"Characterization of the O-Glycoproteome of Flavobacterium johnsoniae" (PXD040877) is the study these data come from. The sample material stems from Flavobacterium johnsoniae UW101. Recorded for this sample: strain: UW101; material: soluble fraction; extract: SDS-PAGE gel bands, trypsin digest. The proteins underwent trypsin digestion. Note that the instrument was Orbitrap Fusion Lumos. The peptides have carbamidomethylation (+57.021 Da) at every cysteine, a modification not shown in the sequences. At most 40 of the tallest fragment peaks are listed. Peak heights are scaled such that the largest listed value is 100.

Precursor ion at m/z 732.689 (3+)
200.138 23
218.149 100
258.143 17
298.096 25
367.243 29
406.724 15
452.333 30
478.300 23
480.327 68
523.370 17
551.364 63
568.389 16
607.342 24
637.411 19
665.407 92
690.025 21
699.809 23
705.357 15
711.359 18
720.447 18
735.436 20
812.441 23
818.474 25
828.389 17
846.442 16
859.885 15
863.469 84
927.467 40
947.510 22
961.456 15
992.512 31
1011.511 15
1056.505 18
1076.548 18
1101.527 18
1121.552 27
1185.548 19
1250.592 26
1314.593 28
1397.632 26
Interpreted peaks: 218.149: y2 +AK | 478.300: y4 +FI | 607.342: y5 +E | 735.436: y6 +K | 1011.511: y8 +EM(ox) | 367.243: b3 +RPL | 480.327: b4 +I | 551.364: b5 +A | 665.407: b6 +N | 812.441: b7 +M(ox) | 406.724: b7(2+) | 927.467: b8 +D | 1056.505: b9 +E | 1185.548: b10 +E | 1314.593: b11 +E | 859.885: b14(2+) +M(ox)KE | 200.138: y2-H2O | 818.474: y7-CH4SO | 947.510: y8-CH4SO | 863.469: b8-CH4SO | 992.512: b9-CH4SO | 1121.552: b10-CH4SO | 1250.592: b11-CH4SO | 1397.632: b12-CH4SO | 452.333: a4 | 523.370: a5 | 637.411: a6 | 711.359: parent-CH4SO(3+) | 258.143: int. KE
Leading candidate: RPLIANM(ox)DEEEM(ox)KEFIAK
Reliability: confident, 99%
Modified residues: oxidation on M7 and oxidation on M12; Chemical formula: C94H154N24O32S2; Theoretical neutral mass: 2195.0602 Da; Bonds covered: 13 of 17; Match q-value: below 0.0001; Protein match: Shikimate kinase (aroK, A5FNY2); Precursor neutral mass: 2195.045 Da; Residues the ladder does not order: R1-L3, F15-I16, A17-K18